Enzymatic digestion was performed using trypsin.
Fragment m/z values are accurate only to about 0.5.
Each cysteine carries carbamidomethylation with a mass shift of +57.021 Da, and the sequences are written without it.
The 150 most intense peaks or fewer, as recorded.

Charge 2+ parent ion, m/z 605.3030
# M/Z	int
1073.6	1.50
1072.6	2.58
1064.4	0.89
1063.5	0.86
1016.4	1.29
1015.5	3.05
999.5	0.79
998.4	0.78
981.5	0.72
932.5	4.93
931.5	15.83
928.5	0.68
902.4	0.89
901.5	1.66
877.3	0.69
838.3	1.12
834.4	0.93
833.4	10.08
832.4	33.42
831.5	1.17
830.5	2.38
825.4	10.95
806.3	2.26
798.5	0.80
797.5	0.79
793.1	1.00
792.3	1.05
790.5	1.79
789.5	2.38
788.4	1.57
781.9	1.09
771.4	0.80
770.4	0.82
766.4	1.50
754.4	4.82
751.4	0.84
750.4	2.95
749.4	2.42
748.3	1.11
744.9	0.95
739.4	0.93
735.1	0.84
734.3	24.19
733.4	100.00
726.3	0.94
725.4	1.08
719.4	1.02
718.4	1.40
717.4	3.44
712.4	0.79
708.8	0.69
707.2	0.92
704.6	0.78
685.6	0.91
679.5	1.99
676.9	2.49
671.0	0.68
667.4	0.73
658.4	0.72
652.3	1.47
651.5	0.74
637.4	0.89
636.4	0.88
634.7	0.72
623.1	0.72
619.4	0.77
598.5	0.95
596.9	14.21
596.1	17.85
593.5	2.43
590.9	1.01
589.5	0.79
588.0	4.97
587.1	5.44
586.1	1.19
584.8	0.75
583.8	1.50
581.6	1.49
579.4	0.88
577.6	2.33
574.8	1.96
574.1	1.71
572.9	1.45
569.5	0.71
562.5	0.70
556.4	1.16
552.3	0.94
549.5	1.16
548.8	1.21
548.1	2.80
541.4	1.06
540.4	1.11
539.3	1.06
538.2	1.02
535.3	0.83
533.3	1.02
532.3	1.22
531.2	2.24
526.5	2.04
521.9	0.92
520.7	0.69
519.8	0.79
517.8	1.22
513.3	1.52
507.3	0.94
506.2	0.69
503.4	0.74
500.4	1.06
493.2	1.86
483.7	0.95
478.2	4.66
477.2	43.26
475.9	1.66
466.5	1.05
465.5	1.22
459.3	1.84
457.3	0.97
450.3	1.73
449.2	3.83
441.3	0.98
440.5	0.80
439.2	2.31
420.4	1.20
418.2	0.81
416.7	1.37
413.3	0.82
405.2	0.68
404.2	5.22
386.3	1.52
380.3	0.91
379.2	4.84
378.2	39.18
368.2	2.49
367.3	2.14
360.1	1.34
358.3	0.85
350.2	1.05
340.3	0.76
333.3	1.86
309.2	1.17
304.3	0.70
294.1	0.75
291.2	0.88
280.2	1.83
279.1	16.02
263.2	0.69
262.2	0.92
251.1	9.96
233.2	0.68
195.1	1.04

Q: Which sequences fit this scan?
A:
1. DYVVPESSSVK - near certain, 99%

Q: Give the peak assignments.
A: 251.1 -> a2 | 279.1 -> b2 | 367.3 -> y7 2+ | 378.2 -> b3 | 379.2 -> b3 isotope | 449.2 -> a4 | 477.2 -> b4 | 478.2 -> b4 isotope | 596.1 -> parent-H2O 2+ | 733.4 -> y7 | 734.3 -> y7 isotope | 832.4 -> y8 | 833.4 -> y8 isotope | 931.5 -> y9 | 932.5 -> y9 isotope

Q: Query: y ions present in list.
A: y7, y8 and y9.